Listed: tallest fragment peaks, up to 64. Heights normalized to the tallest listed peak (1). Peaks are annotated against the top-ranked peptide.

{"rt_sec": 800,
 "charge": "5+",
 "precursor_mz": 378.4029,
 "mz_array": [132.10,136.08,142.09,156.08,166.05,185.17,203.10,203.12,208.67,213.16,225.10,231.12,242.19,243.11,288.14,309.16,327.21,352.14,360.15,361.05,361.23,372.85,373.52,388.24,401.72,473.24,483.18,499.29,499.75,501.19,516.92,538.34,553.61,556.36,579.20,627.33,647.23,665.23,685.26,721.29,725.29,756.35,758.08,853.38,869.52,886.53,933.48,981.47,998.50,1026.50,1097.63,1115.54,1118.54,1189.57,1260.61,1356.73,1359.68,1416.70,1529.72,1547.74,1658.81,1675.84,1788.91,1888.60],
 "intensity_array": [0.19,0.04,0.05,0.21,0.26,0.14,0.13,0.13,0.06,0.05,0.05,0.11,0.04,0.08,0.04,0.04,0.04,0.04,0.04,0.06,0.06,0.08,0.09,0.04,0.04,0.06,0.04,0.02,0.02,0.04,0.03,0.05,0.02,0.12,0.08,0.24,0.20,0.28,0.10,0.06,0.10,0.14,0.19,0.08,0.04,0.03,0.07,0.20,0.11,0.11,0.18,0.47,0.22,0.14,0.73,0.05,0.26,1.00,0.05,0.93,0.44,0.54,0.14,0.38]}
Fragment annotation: 156.08 = y1, 185.17 = a2, 213.16 = b2, 225.10 = y2-H2O, 242.19 = internal IK, 243.11 = y2, 288.14 = internal MGV, 373.52 = y9+++, 483.18 = y4-H2O, 501.19 = y4, 725.29 = y6, 853.38 = y7, 981.47 = y8, 1118.54 = y9, 1189.57 = y10, 1260.61 = y11, 1359.68 = y12, 1416.70 = y13, 1529.72 = y14-H2O, 1547.74 = y14, 1658.81 = y15-NH3, 1675.84 = y15, 1788.91 = y16
Candidate sequences:
- VIKMGVAAHKKSHEESH (99%)
Modifications: none
Chemical formula: C81H134N26O24S
Theoretical neutral mass: 1886.9785 Da
Intensity explained: 56%
Backbone bonds with an ion: 14 of 16
Neutral mass: 1886.978 Da
Stretches of unproven order: S12-H13

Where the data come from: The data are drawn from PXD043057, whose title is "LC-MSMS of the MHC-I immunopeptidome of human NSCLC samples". The material is from Homo sapiens. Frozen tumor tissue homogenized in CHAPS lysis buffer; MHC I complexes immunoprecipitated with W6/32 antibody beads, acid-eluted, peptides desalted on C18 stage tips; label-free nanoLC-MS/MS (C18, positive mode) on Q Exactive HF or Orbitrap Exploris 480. Conditions of this sample: material: lung tumor tissue; clinical group: non-small cell lung carcinoma; extract: MHC class I immunoprecipitation (W6/32), eluted peptides. These peptides were analyzed without prior protease digestion.